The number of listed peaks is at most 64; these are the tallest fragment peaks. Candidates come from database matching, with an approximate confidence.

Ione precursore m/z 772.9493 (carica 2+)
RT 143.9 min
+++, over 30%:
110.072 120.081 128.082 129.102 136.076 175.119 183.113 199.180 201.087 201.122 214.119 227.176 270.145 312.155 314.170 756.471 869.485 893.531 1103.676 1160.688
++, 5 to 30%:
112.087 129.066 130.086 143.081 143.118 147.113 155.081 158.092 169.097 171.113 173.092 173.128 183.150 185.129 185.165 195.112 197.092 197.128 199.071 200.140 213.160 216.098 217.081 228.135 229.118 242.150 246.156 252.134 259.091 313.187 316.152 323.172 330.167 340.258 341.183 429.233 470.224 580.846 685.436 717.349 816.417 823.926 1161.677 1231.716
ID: AELAGPLHALQVVAR
Probability: 99%
Also possible: none in contention
Elemental formula: C69H117N21O19 | Theoretical neutral mass: 1543.8835 Da | Precursor mass error: +0.4 ppm | Matched intensity: 31% | Cleavages seen: 9 of 14 | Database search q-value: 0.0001 | Source protein: BolA family member 1 (BOLA1, B5G4P4)
Peaks accounted for: y1 +R = 175.12 | y2 +A = 246.16 | y6 = 685.44 | y7 +A = 756.47 | y8 +H = 893.53 | y10 +PL = 1103.68 | y11 +G = 1160.69 | y11^2+ = 580.85 | y12 +A = 1231.72 | b2 +AE = 201.09 | b3 +L = 314.17 | y1-NH3 = 158.09 | a2 = 173.09 | internal LAG = 242.15 | internal ALQ = 313.19 | imm. H = 110.07 | imm. R-NH3 = 112.09

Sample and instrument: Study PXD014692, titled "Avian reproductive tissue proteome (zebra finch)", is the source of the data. The origin of the sample is Taeniopygia guttata. Experimental condition: run type: fraction series; extract: RIPA buffer protein extract, SDS-PAGE in-gel tryptic digest. The enzyme used for digestion was trypsin. Instrument used: Q Exactive. Fragmentation used: HCD.